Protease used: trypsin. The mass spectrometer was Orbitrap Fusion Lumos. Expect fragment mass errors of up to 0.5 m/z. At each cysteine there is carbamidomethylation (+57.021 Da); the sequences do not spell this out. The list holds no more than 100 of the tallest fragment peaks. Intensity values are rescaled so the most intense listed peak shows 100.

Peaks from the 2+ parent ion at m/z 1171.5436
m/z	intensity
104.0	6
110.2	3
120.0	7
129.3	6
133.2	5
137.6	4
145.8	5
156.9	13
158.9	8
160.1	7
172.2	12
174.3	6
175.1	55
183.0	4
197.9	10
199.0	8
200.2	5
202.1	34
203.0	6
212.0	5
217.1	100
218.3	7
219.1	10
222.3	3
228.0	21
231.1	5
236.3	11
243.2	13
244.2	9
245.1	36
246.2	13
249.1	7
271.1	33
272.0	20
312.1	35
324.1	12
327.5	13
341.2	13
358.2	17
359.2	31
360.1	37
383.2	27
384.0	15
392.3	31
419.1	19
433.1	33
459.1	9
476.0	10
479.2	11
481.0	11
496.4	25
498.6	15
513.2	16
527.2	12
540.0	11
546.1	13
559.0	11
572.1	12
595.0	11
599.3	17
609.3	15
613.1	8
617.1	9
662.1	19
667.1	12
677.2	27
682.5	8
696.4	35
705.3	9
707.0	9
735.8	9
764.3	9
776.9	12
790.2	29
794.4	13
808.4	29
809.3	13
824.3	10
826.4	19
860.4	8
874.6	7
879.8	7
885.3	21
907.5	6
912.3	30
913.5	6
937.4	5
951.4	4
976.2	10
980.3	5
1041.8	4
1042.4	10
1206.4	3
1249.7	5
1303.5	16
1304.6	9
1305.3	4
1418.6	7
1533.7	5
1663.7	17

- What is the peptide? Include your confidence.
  {"MLNSSFEDDPFFSESILAHR": 0.99}

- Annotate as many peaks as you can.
  175.1 = y1 +R, 312.1 = y2 +H, 383.2 = y3 +A, 496.4 = y4 +L, 609.3 = y5 +I, 696.4 = y6 +S, 912.3 = y8 +SE, 1303.5 = y11 +PFF, 1418.6 = y12 +D, 1533.7 = y13 +D, 245.1 = b2 +ML, 359.2 = b3 +N, 809.3 = b7, 479.2 = y4-NH3, 808.4 = y7-NH3, 1042.4 = y9-NH3, 341.2 = b3-H2O, 907.5 = b8-NH3, 217.1 = a2, 110.2 = imm H, 120.0 = imm F, 1304.6 = y11 13C

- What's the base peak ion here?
  Ion: a2. m/z: 217.1. Corresponds to the first 2 residues (ML), charge 1+, minus CO.

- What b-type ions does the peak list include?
  b2, b3 and b7.

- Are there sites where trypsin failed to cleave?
  Count: 0.